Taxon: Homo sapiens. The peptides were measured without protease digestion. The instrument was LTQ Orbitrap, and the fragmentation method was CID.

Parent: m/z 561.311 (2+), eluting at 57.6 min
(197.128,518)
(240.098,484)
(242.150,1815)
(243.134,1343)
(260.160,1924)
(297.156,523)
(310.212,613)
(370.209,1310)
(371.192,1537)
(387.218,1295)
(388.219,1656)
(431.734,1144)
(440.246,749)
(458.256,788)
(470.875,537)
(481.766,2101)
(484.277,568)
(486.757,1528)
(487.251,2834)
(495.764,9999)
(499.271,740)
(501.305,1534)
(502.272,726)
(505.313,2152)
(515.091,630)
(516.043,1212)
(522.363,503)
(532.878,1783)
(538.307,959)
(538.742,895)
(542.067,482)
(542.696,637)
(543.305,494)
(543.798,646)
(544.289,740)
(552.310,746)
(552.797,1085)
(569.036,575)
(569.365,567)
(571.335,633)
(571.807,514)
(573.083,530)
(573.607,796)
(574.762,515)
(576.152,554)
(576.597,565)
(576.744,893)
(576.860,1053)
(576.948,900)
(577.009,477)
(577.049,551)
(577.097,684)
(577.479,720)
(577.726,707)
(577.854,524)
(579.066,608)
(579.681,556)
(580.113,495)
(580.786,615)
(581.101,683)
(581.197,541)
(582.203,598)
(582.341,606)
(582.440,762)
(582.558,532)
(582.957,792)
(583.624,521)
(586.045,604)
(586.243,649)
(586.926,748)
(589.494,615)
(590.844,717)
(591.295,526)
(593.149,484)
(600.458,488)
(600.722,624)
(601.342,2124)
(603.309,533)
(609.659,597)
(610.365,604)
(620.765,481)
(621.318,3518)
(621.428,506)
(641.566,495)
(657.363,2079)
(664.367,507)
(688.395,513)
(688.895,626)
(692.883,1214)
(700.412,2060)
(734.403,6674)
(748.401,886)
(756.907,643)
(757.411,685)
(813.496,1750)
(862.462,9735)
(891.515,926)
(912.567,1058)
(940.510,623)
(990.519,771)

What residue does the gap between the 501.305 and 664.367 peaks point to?
The interval measures 163.062 and matches tyrosine (Y), residue mass 163.063.

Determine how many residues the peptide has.
The peptide is 9 residues long.

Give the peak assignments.
y2-H2O 242.150, y2-NH3 243.134, y2 260.160, y3-H2O 370.209, y3-NH3 371.192, b3 387.218, y3 388.219, b7 2+ 431.734, b4-H2O 440.246, b4 458.256, y4-NH3 484.277, b8-H2O 2+ 486.757, b8-NH3 2+ 487.251, b8 2+ 495.764, y4 501.305, precursor-H2O 2+ 552.310, precursor-NH3 2+ 552.797, b5-H2O 603.309, b5 621.318, y5 664.367, b6 734.403, b7 862.462, b8 990.519

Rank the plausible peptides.
VMRAYLQQL
Chance of being right: 99%
Next best: none
Another precursor seems to contribute: IPVLVVQAQR, 2+, precursor 561.85. Ions: b3 310.212, y4 502.272, b5 522.363, y5 601.342, y6 700.412, y7 813.496, y8 912.567